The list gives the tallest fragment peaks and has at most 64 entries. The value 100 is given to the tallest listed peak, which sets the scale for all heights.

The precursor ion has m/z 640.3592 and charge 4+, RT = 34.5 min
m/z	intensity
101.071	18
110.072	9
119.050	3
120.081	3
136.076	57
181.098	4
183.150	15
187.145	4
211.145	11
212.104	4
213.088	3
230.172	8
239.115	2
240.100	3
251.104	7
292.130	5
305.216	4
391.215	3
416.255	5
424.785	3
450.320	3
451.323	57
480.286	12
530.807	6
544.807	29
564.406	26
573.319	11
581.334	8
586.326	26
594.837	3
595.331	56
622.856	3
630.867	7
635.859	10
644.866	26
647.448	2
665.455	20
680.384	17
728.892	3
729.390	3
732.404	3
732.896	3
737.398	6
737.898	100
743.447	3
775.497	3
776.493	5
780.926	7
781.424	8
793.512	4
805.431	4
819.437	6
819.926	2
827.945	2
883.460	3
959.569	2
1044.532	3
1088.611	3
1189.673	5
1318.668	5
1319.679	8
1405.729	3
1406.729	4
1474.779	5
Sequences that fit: {"(+304.21)-RVEAAQETVADYQQTIK(+304.21)": "99%"}
Mods: a TMTpro tag on the N-terminus and a TMTpro tag on K17 | Formula: C99[13C]14H186N26[15N]4O36 | Calculated monoisotopic mass: 2557.3997 Da | Explained intensity: 74% | Cleavages seen: 12 of 16 | Protein: Dynactin subunit 1 (Dctn1, O08788) | Location: 502-518 | Residues the ladder does not order: R1-A5
Interpreted peaks: 101.07: imm. Q | 136.08: imm. Y | 292.13: int(YQ) | 305.22: cleaved tag | 416.26: b(5)++ | 451.32: y(1) | 480.29: b(6)++ | 544.81: b(7)++ | 564.41: y(2) | 586.33: b(8)-H2O++ | 595.33: b(8)++ | 635.86: y(8)++ | 644.87: b(9)++ | 647.45: y(3)-H2O | 665.46: y(3) | 680.38: b(10)++ | 728.89: b(11)-H2O++ | 729.39: b(11)-NH3++ | 737.90: b(11)++ | 743.45: b(4)-NH3 | 775.50: y(4)-H2O | 776.49: y(4)-NH3 | 793.51: y(4) | 819.44: b(12)++ | 883.46: b(13)++ | 959.57: b(6) | 1088.61: b(7) | 1474.78: b(11)

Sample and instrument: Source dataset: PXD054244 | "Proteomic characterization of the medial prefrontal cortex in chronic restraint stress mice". Sampled organism(s): Mus musculus. Experimental condition: material: medial prefrontal cortex. Digestion of the proteins employed trypsin. The instrument in this experiment was Orbitrap Fusion Lumos.